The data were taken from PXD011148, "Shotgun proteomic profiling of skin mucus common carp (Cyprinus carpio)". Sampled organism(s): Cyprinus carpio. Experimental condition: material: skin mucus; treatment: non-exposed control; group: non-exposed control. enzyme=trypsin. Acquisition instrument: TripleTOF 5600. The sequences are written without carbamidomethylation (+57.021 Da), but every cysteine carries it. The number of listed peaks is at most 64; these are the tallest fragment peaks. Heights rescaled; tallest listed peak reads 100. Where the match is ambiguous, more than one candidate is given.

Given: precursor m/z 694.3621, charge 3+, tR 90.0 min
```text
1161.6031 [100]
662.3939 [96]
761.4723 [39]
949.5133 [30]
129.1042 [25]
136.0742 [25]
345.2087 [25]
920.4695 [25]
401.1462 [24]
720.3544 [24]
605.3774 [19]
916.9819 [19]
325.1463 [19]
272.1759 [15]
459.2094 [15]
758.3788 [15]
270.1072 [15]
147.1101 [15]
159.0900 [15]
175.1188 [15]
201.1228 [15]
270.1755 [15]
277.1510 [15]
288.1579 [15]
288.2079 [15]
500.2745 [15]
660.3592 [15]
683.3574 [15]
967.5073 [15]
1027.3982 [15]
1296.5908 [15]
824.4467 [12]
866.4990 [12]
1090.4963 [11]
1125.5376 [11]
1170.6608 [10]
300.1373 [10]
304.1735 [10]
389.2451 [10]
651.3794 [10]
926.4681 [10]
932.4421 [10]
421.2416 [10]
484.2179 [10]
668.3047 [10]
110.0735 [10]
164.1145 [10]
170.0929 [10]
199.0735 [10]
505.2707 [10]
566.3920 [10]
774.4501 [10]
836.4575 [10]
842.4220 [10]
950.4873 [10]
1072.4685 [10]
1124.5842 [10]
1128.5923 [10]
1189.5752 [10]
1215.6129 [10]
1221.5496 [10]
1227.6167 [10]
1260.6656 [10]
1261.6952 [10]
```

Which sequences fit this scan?
1. SLSEEFKVPDGMVGFIIGR (confident, 99%)

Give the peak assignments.
| m/z | ion |
|---|---|
| 175.1188 | y1 |
| 605.3774 | y5 |
| 662.3939 | y6 |
| 761.4723 | y7 |
| 949.5133 | y9 |
| 1161.6031 | y11 |
| 1260.6656 | y12 |
| 201.1228 | b2 |
| 288.1579 | b3 |
| 920.4695 | b8 |
| 1189.5752 | b11 |
| 824.4467 | y15-17^2 |
| 270.1072 | internal PDG |
| 401.1462 | internal PDGM |
| 459.2094 | internal LSEE |

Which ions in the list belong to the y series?
y1, y5, y6, y7, y9, y11 and y12.

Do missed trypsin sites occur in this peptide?
Cleavage was missed after K7, for a total of 1.

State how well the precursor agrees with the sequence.
The m/z calculates to 694.3627, so the error is -0.9 ppm.

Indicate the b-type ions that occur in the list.
b2, b3, b8 and b11.